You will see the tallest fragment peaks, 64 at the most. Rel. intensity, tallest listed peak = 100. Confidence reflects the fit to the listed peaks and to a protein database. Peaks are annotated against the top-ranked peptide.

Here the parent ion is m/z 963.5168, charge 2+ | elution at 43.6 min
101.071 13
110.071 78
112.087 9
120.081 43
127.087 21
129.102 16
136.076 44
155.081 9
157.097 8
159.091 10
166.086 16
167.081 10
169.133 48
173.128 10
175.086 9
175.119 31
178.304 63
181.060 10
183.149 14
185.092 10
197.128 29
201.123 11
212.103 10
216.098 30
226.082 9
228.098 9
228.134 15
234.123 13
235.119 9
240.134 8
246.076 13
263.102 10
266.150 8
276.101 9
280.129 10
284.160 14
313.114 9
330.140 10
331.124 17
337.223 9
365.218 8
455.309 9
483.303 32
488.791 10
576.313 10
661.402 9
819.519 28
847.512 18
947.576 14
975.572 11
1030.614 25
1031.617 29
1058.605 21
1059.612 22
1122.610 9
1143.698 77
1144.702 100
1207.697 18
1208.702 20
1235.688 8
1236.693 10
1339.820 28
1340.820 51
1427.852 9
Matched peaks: 120.081 imm(F); 483.303 b5; 819.519 a9; 1059.612 b11-CH4SO isotope; 1058.605 b11-CH4SO; 1208.702 a12 isotope; 1207.697 a12; 847.512 b9; 129.102 a2; 166.086 y1; 228.134 b3; 947.576 a10; 101.071 imm(Q); 975.572 b10; 263.102 y2-NH3; 280.129 y2; 1236.693 b12 isotope; 455.309 a5; 112.087 imm(R-NH3); 1122.610 b11; 157.097 b2; 1235.688 b12
Possible identities:
* VGAVRPGPIQM[Oxidation]IPVSQNF (prob. 95%)
Chemical formula: C86H140N24O24S
Monoisotopic mass: 1925.0193 Da
Share of listed intensity explained: 28%
Cleavages seen: 9 of 17
From protein: Alpha-mannosidase (O3P69_014505, A0AAW0TCB6)
Protein's organism: Scylla paramamosain
Observed mass: 1925.019 Da
Termini: one end was not made by the enzyme
Order not shown by the fragments: V1-G2, V4-R5, P6-I9, P13-Q16

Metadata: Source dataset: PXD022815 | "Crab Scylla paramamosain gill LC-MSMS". The sample was sourced from Scylla paramamosain. Gill proteins extracted with 8 M urea and sonication, cleaned up, separated by SDS-PAGE in five fractions, in-gel trypsin digestion, fractions pooled; C18 nanoLC with 194 min gradient on Orbitrap Fusion Lumos, DDA HCD; MaxQuant LFQ. Proteins were digested with trypsin. MS instrument: Orbitrap Fusion Lumos | fragmentation: HCD.